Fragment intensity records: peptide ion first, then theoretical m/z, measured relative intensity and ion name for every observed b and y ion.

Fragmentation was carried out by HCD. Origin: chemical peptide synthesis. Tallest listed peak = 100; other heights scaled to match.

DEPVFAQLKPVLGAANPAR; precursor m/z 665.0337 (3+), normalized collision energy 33
172.108	1	y3²⁺
175.119	8	y1
229.130	1	y4²⁺
245.077	39	b2
246.156	1	y2
264.648	1	y5²⁺
300.167	1	y6²⁺
342.130	20	b3
343.209	17	y3
385.219	3	y8²⁺
441.198	7	b4
457.252	13	y4
483.280	14	y10²⁺
528.289	19	y5
547.327	14	y11²⁺
588.266	3	b5
599.326	13	y6
603.870	3	y12²⁺
656.347	75	y7
667.899	8	y13²⁺
703.417	18	y14²⁺
768.925	1	b15²⁺
769.432	33	y8
776.952	45	y15²⁺
787.362	1	b7
826.486	13	y16²⁺
868.500	7	y9
875.012	27	y17²⁺
900.446	2	b8
965.553	100	y10
1093.648	13	y11
1206.732	5	y12
1334.790	1	y13

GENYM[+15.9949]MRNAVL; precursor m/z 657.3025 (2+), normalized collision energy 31
132.102	27	y1
187.071	51	b2
231.170	47	y2
301.114	54	b3
542.221	65	b9²⁺
572.352	37	y5
703.392	20	y6
850.427	45	y7
898.355	26	b7
1013.491	37	y8
1083.435	100	b9

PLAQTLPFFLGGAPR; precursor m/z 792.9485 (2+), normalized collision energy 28
175.119	1	y1
211.144	21	b2
272.172	5	y2
282.181	18	b3
343.209	2	y3
400.230	2	y4
410.240	21	b4
457.252	8	y5
481.266	1	y9²⁺
511.287	12	b5
537.808	1	y10²⁺
570.336	4	y6
588.332	1	y11²⁺
624.372	20	b6
687.880	1	y13²⁺
717.404	4	y7
721.424	1	b7
864.473	3	y8
961.525	100	y9
1015.561	1	b9
1074.609	18	y10
1175.657	18	y11
1303.716	8	y12
1374.753	15	y13
1487.837	1	y14

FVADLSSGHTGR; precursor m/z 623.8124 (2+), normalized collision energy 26
175.119	3	y1
232.140	7	y2
247.144	73	b2
307.654	1	y6²⁺
318.181	15	b3
333.188	11	y3
351.170	3	y7²⁺
407.712	11	y8²⁺
433.208	28	b4
465.225	14	y9²⁺
470.247	7	y4
500.744	87	y10²⁺
527.268	17	y5
546.292	11	b5
550.278	23	y11²⁺
614.300	37	y6
633.324	4	b6
701.333	78	y7
720.356	1	b7
777.378	1	b8
814.417	29	y8
914.437	4	b9
929.444	33	y9
1000.481	100	y10
1015.484	3	b10
1072.506	1	b11
1099.549	2	y11

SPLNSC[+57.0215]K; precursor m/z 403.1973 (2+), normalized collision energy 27
147.113	15	y1
185.092	23	b2
298.176	5	b3
307.143	7	y2
311.155	4	y5²⁺
359.681	100	y6²⁺
394.175	14	y3
508.218	56	y4
621.302	74	y5
718.355	13	y6

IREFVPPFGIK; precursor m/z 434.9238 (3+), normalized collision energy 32
147.113	11	y1
200.121	1	b3²⁺
260.197	3	y2
270.192	6	b2
273.655	1	b4²⁺
281.173	7	y5²⁺
317.218	14	y3
329.700	41	y6²⁺
371.716	1	b6²⁺
464.287	14	y4
546.303	100	b4
561.340	68	y5
645.372	57	b5
658.392	77	y6

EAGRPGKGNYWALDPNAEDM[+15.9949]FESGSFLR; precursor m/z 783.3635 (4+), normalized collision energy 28
175.119	30	y1
201.087	6	b2
288.203	12	y2
414.210	18	b4
511.262	6	b5
522.303	10	y4
545.255	6	y9²⁺
579.325	30	y5
644.315	16	b12²⁺
666.357	100	y6
700.857	22	b13²⁺
758.371	89	b14²⁺
795.400	69	y7
806.897	9	b15²⁺
863.918	34	b16²⁺
867.443	14	b9
899.437	22	b17²⁺
942.468	50	y8
1021.472	24	b19²⁺
1030.506	10	b10
1089.503	7	y9
1094.990	7	b20²⁺
1204.530	8	y10
1515.734	11	b14

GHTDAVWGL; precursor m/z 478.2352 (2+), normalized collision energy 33
132.102	100	y1
189.123	91	y2
195.088	37	b2
296.135	16	b3
375.203	13	y3
384.177	2	b7²⁺
411.162	24	b4
482.199	88	b5
581.268	88	b6
767.347	10	b7
824.369	17	b8

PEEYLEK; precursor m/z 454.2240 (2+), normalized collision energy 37
147.113	100	y1
227.103	71	b2
276.155	55	y2
356.145	89	b3
389.239	45	y3
519.209	54	b4
552.303	34	y4
681.345	26	y5
810.388	39	y6

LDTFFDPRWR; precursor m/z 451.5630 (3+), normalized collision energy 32
175.119	5	y1
229.118	7	b2
259.153	1	y3²⁺
307.680	100	y4²⁺
330.166	2	b3
361.198	2	y2
365.193	1	y5²⁺
438.727	1	y6²⁺
512.262	3	y7²⁺
562.785	12	y8²⁺
614.352	4	y4
620.299	10	y9²⁺
876.448	1	y6

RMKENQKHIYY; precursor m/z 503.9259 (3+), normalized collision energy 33
182.081	54	y1
345.145	55	y2
458.245	17	b7²⁺
526.775	67	b8²⁺
545.286	12	b4
583.317	100	b9²⁺
664.848	35	b10²⁺
787.388	17	b6
915.483	40	b7

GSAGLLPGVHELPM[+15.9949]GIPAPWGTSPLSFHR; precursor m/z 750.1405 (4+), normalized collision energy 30
145.061	4	b2
175.119	9	y1
216.098	5	b3
273.119	14	b4
312.178	5	y2
378.711	10	y6²⁺
386.203	18	b5
422.227	5	y7²⁺
459.246	4	y3
499.287	10	b6
501.262	2	y9²⁺
546.278	11	y4
594.301	6	y10²⁺
642.828	100	y11²⁺
659.362	3	y5
678.346	2	y12²⁺
716.866	2	b15²⁺
726.873	46	y13²⁺
756.415	46	y6
833.758	2	y23³⁺
843.447	19	y7
933.970	5	y17²⁺
944.495	15	y8
1001.516	44	y9
1018.532	2	b11
1131.616	5	b12
1187.596	12	y10
1284.648	31	y11
1355.686	6	y12
1452.738	24	y13

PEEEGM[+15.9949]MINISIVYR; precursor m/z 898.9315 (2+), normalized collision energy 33
175.119	35	y1
227.103	82	b2
338.182	28	y2
356.145	57	b3
437.251	32	y3
485.188	31	b4
550.335	14	y4
637.367	69	y5
689.245	14	b6
750.451	24	y6
820.285	16	b7
864.494	100	y7
933.369	4	b8
977.578	54	y8
1108.618	57	y9
1312.675	19	y11
1441.718	6	y12
1570.760	5	y13